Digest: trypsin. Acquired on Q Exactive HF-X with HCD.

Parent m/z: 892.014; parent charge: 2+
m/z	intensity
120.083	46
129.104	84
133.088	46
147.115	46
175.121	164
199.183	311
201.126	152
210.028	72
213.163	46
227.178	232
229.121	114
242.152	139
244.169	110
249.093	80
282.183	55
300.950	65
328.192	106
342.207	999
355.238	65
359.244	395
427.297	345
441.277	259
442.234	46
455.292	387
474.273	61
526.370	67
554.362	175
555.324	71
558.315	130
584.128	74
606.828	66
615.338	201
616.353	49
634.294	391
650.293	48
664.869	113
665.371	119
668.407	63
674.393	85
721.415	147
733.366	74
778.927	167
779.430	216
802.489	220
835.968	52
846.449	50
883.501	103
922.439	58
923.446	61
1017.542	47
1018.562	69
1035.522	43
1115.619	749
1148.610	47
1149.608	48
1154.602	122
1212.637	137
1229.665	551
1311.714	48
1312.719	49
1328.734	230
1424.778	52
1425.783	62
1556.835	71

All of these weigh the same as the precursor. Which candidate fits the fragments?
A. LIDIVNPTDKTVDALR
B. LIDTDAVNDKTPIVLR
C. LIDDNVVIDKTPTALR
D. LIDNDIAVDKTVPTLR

A
For the b and y ions, the match counts are 22 for A, 6 for B, 8 for C and 6 for D.

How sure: 99%
Assignments: 175.121 [y1], 359.244 [y3], 474.273 [y4], 674.393 [y6], 802.489 [y7], 1018.562 [y9], 1115.619 [y10], 558.315 [y10²⁺], 1229.665 [y11], 615.338 [y11²⁺], 1328.734 [y12], 664.869 [y12²⁺], 721.415 [y13²⁺], 1556.835 [y14], 778.927 [y14²⁺], 227.178 [b2], 342.207 [b3], 455.292 [b4], 554.362 [b5], 668.407 [b6], 555.324 [b10²⁺], 1424.778 [b13], 1212.637 [y11-NH3], 606.828 [y11-NH3²⁺], 1311.714 [y12-NH3], 199.183 [a2], 427.297 [a4], 526.370 [a5], 883.501 [parent-NH3²⁺], 201.126 [int(TV)], 213.163 [int(IV)], 229.121 [int(ID)], 328.192 [int(DIV)], 441.277 [int(IDIV)], 442.234 [int(DIVN)], 665.371 [y12²⁺ 13C], 779.430 [y14²⁺ 13C], 1312.719 [y12-NH3 13C], 1425.783 [b13 13C]